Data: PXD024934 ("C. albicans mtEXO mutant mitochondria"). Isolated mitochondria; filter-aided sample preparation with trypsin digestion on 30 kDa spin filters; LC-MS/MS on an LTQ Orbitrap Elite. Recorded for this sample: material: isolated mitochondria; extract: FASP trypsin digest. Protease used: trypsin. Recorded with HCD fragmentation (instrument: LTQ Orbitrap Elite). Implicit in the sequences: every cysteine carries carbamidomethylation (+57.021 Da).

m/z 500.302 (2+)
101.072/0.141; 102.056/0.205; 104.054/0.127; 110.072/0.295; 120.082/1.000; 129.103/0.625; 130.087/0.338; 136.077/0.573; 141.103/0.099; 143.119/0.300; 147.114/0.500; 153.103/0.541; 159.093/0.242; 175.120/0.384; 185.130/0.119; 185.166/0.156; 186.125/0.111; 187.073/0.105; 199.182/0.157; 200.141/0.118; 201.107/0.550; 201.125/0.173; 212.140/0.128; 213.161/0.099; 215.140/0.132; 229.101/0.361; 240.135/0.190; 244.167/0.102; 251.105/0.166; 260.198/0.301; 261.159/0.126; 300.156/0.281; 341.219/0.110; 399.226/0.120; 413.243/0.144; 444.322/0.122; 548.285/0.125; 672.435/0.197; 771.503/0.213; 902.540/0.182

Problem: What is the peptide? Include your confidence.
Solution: PMVLDALLK, probability 99%

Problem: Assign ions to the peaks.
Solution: 147.114 = y1+, 260.198 = y2+, 444.322 = y4+, 672.435 = y6+, 771.503 = y7+, 902.540 = y8+, 229.101 = b2+, 129.103 = y1-H2O+, 130.087 = y1-NH3+, 201.107 = a2+, 300.156 = internal LDA, 399.226 = internal VLDA, 413.243 = internal LDAL, 104.054 = imm M

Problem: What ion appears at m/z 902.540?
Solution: m/z 902.540 is y8+: the last 8 residues (MVLDALLK), charge 1+.

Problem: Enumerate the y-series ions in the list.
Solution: y1, y2, y4, y6, y7 and y8.

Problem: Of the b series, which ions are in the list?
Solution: b2.

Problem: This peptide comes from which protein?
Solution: Succinate dehydrogenase [ubiquinone] iron-sulfur subunit, mitochondrial (SDH2, Q59QN7), residues 61 to 69.